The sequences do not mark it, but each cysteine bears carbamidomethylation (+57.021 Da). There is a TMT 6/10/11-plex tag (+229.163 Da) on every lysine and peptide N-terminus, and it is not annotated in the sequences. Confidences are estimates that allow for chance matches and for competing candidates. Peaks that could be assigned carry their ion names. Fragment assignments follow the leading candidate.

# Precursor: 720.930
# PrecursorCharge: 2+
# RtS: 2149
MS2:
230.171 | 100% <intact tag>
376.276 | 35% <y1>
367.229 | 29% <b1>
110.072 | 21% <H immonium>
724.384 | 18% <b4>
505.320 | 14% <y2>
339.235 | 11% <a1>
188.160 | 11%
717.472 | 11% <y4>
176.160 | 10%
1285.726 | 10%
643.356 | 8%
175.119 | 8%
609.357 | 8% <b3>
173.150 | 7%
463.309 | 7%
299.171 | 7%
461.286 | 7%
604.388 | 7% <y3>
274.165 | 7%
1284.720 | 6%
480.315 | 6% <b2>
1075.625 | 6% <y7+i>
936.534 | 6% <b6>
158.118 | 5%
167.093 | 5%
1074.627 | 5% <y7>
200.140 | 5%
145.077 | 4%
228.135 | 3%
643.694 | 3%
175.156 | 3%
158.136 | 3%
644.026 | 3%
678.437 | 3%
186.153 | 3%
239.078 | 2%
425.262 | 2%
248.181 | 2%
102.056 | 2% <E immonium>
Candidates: {"HLEDIVEK": "99%"}
Calculated mass: 1439.8390 Da
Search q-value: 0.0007
Source protein: Ribosome-binding protein 1 (Rrbp1, Q99PL5)
Protein's organism: Mus musculus

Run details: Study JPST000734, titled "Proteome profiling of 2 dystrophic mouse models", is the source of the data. The origin of the sample is Mus musculus. Sample details: strain: C57BL/6 background; material: tibialis anterior muscle; health: mixed: healthy and Duchenne muscular dystrophy models; time: 16 weeks of age; multiplexed genotypes: wild type, mdx, mdx52 (3 mice each); fraction: IEF fraction 62. The protease used was trypsin. Spectra were recorded on Q Exactive using HCD fragmentation.